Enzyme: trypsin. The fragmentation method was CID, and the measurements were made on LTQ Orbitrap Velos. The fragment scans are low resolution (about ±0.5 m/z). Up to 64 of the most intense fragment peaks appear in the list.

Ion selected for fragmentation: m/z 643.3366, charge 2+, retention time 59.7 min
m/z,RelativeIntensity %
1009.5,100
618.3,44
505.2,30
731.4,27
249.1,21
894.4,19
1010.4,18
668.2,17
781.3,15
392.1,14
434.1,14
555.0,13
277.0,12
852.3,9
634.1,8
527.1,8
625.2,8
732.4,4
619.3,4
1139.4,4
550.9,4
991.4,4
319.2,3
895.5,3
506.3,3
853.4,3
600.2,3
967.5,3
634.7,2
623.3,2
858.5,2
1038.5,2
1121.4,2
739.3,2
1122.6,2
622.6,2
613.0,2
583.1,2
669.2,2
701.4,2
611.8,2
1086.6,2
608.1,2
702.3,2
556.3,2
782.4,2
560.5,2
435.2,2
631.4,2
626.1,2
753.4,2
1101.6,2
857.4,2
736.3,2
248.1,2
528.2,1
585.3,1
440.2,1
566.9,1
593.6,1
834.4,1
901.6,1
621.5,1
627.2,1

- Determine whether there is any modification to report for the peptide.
  No, none.

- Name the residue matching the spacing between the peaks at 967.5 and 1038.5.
  Gap 71.0: alanine (A), residue mass 71.0.

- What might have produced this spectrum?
  YIDYLLADATK (confident)

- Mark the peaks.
  m/z 248.1: y2
m/z 249.1: a2
m/z 277.0: b2
m/z 319.2: y3
m/z 392.1: b3
m/z 434.1: y4
m/z 435.2: y4 isotope
m/z 505.2: y5
m/z 506.3: y5 isotope
m/z 527.1: a4
m/z 555.0: b4
m/z 600.2: y6-18
m/z 618.3: y6
m/z 619.3: y6 isotope
m/z 634.1: prec-18^2+
m/z 668.2: b5
m/z 669.2: b5 isotope
m/z 731.4: y7
m/z 732.4: y7 isotope
m/z 781.3: b6
m/z 782.4: b6 isotope
m/z 852.3: b7
m/z 853.4: b7 isotope
m/z 894.4: y8
m/z 895.5: y8 isotope
m/z 967.5: b8
m/z 991.4: y9-18
m/z 1009.5: y9
m/z 1010.4: y9 isotope
m/z 1038.5: b9
m/z 1121.4: b10-18
m/z 1139.4: b10

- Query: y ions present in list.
  y2, y3, y4, y5, y6, y7, y8 and y9.